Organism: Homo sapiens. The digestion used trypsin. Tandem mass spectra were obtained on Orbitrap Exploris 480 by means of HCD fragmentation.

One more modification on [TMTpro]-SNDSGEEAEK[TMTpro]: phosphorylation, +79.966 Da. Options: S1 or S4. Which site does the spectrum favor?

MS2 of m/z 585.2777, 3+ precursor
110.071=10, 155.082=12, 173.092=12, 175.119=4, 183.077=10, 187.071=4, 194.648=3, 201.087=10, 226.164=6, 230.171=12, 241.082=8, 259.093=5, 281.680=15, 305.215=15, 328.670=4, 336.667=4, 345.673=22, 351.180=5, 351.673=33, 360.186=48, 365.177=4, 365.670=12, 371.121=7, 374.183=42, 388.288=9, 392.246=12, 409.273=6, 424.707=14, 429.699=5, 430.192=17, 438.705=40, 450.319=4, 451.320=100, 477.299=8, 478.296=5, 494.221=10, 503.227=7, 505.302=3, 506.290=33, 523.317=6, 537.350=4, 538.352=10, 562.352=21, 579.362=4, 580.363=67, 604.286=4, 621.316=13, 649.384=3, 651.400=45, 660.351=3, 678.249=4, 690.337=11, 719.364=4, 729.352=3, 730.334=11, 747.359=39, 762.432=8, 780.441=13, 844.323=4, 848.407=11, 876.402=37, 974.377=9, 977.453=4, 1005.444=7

The observation of b1 at 392.246, b2 at 506.290 and b3 at 621.316 is consistent with S4 and inconsistent with S1. The peptide is [TMTpro]-SNDS[Phospho]GEEAEK[TMTpro]; the site is S4.

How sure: confident, 99%
Peak identities:
m/z 173.092: EA-CO internal
m/z 183.077: EA-H2O internal
m/z 187.071: GE internal
m/z 201.087: EA internal
m/z 226.164: y1 2+
m/z 241.082: EE-H2O internal
m/z 259.093: EE internal
m/z 281.680: y2-H2O 2+
m/z 305.215: intact tag
m/z 392.246: b1
m/z 451.320: y1
m/z 478.296: a2
m/z 506.290: b2
m/z 562.352: y2-H2O
m/z 580.363: y2
m/z 604.286: b3-NH3
m/z 621.316: b3
m/z 651.400: y3
m/z 690.337: b4-H3PO4
m/z 747.359: b5-H3PO4
m/z 762.432: y4-H2O
m/z 780.441: y4
m/z 876.402: b6-H3PO4
m/z 974.377: b6
m/z 1005.444: b7-H3PO4